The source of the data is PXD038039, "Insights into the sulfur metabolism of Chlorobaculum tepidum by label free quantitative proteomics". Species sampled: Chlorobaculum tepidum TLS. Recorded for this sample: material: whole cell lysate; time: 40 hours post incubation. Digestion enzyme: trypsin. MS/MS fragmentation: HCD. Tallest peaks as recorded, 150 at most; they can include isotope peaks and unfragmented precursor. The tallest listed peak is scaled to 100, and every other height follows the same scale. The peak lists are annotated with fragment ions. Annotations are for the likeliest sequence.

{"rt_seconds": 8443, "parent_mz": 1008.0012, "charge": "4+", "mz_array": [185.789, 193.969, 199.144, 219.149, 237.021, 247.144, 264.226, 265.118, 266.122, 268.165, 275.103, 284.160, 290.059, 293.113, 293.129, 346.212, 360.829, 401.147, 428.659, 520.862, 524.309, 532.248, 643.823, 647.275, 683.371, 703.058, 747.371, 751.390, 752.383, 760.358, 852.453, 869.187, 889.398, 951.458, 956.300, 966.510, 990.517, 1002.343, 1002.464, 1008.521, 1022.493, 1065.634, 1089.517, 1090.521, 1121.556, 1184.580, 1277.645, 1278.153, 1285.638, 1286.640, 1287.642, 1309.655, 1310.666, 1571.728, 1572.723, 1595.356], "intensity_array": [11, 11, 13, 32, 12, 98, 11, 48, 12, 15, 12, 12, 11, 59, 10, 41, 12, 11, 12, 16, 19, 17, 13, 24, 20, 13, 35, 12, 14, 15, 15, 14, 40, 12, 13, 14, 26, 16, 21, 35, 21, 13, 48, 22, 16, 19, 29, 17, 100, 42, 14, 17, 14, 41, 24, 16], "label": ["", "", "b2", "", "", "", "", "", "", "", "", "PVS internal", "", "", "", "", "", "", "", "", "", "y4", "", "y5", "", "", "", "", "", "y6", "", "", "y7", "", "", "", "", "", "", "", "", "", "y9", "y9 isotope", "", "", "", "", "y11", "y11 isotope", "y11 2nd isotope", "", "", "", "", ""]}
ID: VVENGQVTDKVVM(ox)LSAEDEENKITVPVSIELDENNR
Estimated probability: 0.60
Close rivals: another sequence or form (0.40)
Another precursor seems to contribute: VFVVGGGDTAM(ox)EEALYLTK [z=2] - b2 247.14, b3 346.21, y4 524.31, y8 966.51, y10 1184.58, y15 1571.73